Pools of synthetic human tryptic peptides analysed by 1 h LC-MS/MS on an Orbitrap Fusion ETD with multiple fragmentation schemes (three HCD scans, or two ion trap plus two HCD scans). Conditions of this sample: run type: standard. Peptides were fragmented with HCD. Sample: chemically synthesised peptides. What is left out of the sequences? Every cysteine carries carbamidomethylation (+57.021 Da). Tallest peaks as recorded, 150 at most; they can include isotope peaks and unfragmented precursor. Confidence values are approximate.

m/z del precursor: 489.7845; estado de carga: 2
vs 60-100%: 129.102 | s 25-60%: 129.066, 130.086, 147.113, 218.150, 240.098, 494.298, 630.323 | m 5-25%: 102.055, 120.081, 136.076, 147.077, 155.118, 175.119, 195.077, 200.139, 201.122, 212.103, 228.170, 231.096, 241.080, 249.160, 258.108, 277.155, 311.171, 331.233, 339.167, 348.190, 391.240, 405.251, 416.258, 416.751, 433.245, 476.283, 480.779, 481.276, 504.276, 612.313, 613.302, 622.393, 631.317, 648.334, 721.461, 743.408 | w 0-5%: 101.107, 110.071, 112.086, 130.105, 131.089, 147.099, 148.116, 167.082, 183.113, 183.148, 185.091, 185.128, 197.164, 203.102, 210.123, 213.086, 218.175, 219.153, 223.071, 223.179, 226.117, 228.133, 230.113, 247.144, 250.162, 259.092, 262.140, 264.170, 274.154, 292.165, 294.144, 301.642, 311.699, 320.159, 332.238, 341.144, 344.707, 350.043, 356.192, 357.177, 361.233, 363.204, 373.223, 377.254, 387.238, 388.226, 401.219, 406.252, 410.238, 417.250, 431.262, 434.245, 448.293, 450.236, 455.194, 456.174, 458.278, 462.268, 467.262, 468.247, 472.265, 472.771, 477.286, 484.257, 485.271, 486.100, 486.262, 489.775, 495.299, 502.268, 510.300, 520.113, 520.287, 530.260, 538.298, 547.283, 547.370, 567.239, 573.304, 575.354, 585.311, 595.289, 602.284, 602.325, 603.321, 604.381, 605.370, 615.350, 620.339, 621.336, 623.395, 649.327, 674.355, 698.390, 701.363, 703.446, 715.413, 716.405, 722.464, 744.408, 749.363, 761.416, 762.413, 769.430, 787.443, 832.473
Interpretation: EQVKYIAK - 99%
Chemical formula: C45H75N11O13
Precursor mass error: -0.1 ppm
Intensity explained: 67%
Bond coverage: 6 of 7
Observed mass: 977.554 Da
Peak identities: 147.113 y1, 218.150 y2, 331.233 y3, 494.298 y4, 622.393 y5, 311.699 y5++, 721.461 y6, 361.233 y6++, 258.108 b2, 357.177 b3, 485.271 b4, 648.334 b5, 761.416 b6, 129.102 y1-H2O, 130.086 y1-NH3, 200.139 y2-H2O, 201.122 y2-NH3, 476.283 y4-H2O, 605.370 y5-NH3, 416.751 y7-NH3++, 240.098 b2-H2O, 241.080 b2-NH3, 339.167 b3-H2O, 467.262 b4-H2O, 468.247 b4-NH3, 630.323 b5-H2O, 743.408 b6-H2O, 102.055 a1, 230.113 a2, 620.339 a5, 480.779 precursor-H2O++, 185.128 IA internal, 228.133 QV internal, 228.170 VK internal, 249.160 YI-CO internal, 264.170 KY-CO internal, 277.155 YI internal, 292.165 KY internal, 348.190 YIA internal, 405.251 KYI internal, 101.107 imm. K, 136.076 imm. Y, 130.105 y1-H2O isotope, 131.089 y1-NH3 isotope, 148.116 y1 isotope, 219.153 y2 isotope, 250.162 YI-CO internal isotope, 332.238 y3 isotope, 406.252 KYI internal isotope, 417.250 y7-NH3++ isotope, 477.286 y4-H2O isotope, 481.276 precursor-H2O++ isotope, 495.299 y4 isotope, 623.395 y5 isotope, 722.464 y6 isotope, 744.408 b6-H2O isotope, 762.413 b6 isotope